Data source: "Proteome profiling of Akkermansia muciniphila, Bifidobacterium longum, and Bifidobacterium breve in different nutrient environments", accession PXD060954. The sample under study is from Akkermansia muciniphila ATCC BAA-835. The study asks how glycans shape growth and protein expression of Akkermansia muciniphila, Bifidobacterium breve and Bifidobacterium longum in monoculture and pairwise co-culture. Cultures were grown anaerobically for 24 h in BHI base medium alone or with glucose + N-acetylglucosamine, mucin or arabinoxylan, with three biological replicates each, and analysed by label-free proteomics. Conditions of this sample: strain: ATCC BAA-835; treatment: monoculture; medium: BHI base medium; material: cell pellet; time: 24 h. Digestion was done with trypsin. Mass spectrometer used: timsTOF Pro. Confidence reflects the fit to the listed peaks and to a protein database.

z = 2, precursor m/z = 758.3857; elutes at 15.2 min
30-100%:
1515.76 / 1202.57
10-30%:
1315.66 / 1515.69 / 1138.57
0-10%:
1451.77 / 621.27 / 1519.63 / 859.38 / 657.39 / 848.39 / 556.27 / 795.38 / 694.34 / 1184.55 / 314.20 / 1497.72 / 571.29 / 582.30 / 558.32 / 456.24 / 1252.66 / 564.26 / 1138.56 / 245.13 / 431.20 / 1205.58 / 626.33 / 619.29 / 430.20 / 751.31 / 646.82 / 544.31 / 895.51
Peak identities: y6 564.26 | y7 621.27 | y9 859.38 | y9(2+) 430.20 | y12 1202.57 | y13 1315.66 | b3 314.20 | b5 558.32 | b6 657.39 | b8 895.51 | y8-CH4SO 694.34 | y9-CH4SO 795.38 | y12-CH4SO 1138.57 | y12-H2O 1184.55 | parent 1515.76 | internal PFVTH 582.30
Candidates:
  TVIPFVTHGGGGM[+15.9949]AR 0.90
Cleavages seen: 6 of 14
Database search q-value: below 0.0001
From protein: Flavodoxin-like domain-containing protein (Amuc_1804, B2UN11)
Protein positions: 120-134
Organism: Akkermansia muciniphila
Measured neutral mass: 1514.757 Da